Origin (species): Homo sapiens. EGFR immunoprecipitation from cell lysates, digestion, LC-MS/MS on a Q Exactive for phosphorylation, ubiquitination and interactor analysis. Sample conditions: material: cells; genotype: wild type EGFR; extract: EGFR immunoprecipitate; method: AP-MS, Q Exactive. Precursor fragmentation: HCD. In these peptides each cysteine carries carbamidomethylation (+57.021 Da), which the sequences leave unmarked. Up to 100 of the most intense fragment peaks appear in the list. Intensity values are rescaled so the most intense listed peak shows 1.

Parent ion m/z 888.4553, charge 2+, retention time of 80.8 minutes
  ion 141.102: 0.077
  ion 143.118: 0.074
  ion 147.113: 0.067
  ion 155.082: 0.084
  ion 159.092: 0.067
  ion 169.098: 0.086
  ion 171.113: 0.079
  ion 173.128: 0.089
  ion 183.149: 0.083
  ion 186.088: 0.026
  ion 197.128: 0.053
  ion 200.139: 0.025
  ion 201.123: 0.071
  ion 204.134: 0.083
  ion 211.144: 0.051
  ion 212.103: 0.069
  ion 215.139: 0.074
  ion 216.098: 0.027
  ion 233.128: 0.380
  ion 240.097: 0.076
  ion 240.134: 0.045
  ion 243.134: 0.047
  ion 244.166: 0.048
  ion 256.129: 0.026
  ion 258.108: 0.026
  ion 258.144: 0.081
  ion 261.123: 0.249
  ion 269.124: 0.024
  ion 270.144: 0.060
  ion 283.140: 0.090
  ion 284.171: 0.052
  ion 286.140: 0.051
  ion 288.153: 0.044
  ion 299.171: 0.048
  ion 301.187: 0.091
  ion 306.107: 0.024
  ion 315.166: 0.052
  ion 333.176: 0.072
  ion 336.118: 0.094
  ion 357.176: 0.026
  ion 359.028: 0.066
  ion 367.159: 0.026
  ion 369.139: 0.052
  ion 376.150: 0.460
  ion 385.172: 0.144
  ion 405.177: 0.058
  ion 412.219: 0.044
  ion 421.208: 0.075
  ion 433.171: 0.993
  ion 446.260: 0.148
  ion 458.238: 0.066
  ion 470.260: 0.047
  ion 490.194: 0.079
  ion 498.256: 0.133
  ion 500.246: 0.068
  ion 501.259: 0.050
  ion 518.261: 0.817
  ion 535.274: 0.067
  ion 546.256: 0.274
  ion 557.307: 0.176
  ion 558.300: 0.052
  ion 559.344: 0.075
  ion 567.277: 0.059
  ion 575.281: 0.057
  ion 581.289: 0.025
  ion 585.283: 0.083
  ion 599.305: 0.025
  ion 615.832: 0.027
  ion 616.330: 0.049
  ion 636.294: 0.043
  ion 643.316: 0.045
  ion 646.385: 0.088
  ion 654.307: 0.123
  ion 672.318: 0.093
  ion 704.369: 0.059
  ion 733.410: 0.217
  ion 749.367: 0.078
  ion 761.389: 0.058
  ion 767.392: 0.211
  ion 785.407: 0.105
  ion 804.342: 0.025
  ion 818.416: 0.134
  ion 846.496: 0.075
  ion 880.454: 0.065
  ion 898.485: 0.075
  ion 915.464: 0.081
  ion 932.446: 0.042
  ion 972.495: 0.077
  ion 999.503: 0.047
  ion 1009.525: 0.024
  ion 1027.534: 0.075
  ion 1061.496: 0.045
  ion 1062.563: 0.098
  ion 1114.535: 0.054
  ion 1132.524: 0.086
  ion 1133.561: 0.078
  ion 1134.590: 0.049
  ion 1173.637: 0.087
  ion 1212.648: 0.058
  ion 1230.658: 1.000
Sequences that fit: {"PYDGIPASEISSILEKG": "secure"}
Calculated monoisotopic mass: 1774.8989 Da
Mass error: -1.6 ppm
Bonds covered: 11 of 16
Species: Homo sapiens
Neutral mass: 1774.896 Da
Fragment matches:
- y2 +KG, 204.134
- y3 +E, 333.176
- y4 +L, 446.260
- y5 +I, 559.344
- y7 +SS, 733.410
- y8 +I, 846.496
- y10 +SE, 1062.563
- y12 +PA, 1230.658
- y12++, 615.832
- b2 +PY, 261.123
- b3 +D, 376.150
- b4 +G, 433.171
- b5 +I, 546.256
- y3-H2O, 315.166
- y11-H2O++, 558.300
- y12-H2O, 1212.648
- a2, 233.128
- a4, 405.177
- a5, 518.261
- int(PA-CO), 141.102
- int(GI-CO), 143.118
- int(PA), 169.098
- int(GI), 171.113
- int(IS-CO), 173.128
- int(IP-CO), 183.149
- int(IS), 201.123
- int(IP), 211.144
- int(EI-CO), 215.139
- int(EK-H2O), 240.134
- int(EI), 243.134
- int(PAS), 256.129
- int(EK), 258.144
- int(ISS-H2O), 270.144
- int(DGI), 286.140
- int(ISS), 288.153
- int(YDG), 336.118
- int(PASE), 385.172
- int(PASEI), 498.256
- int(PASEIS), 585.283